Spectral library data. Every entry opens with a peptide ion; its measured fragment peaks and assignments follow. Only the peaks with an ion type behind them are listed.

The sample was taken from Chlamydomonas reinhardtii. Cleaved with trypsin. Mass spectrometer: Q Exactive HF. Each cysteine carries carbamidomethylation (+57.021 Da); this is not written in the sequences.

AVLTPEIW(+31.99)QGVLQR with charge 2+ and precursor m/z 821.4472
171.113 2 b2
175.119 1 y1
215.139 1 int LT
227.103 1 int PE
284.196 2 b3
572.350 2 y5
629.341 6 y10^2
700.403 1 y6
901.441 6 y7-NH3
918.474 8 y7
1031.560 10 y8
1160.614 8 y9
1257.659 100 y10
1358.713 8 y11
ID confidence: probable, 90%

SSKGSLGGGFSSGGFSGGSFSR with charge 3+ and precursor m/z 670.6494
120.081 10 imm F
175.119 4 y1
262.152 1 y2
409.224 2 y3
429.213 2 b5-H2O
474.235 2 b11-H2O^2
496.245 2 y4
553.270 17 y5
610.296 52 y6
697.327 100 y7
713.356 3 b9-H2O
731.366 11 b9
844.392 24 y8
878.431 11 b10
901.414 29 y9
958.435 70 y10
1045.466 35 y11
1132.503 24 y12
ID confidence: secure, 99%